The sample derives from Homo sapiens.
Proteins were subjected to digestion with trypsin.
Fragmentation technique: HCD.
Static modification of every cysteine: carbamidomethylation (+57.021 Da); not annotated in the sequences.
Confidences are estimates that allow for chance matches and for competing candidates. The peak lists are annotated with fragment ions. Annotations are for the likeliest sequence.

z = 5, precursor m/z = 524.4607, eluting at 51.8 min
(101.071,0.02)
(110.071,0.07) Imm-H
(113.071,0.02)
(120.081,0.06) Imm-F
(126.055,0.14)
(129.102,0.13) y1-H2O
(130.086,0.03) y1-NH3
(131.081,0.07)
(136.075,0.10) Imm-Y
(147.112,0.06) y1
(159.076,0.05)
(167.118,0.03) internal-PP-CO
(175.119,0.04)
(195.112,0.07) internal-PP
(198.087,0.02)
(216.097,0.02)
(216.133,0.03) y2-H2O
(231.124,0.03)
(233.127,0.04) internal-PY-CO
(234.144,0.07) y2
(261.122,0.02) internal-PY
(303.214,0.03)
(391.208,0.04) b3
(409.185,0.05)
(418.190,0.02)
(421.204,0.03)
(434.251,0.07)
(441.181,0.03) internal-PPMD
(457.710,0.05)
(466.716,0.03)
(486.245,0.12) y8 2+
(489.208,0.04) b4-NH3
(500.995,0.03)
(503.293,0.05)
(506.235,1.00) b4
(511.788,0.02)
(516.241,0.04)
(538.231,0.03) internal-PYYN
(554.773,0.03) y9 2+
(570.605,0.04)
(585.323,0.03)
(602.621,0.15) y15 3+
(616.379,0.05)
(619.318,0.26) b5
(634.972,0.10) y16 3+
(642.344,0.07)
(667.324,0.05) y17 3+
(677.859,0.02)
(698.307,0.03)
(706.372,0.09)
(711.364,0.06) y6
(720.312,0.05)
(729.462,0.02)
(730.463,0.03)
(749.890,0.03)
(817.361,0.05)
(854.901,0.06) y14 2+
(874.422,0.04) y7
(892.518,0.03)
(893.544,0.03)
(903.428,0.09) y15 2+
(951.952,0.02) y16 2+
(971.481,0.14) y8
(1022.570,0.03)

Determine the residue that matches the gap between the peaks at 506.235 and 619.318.
The separation is 113.083, consistent with leucine or isoleucine (L/I) at residue mass 113.084.

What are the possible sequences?
  RSFDIPPPPMDEKHPYYNSISK: 0.99

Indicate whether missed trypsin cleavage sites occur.
2 skipped, after R1 and K13.

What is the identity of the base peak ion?
At m/z 506.235: b4, corresponding to the first 4 residues (RSFD), charge 1+.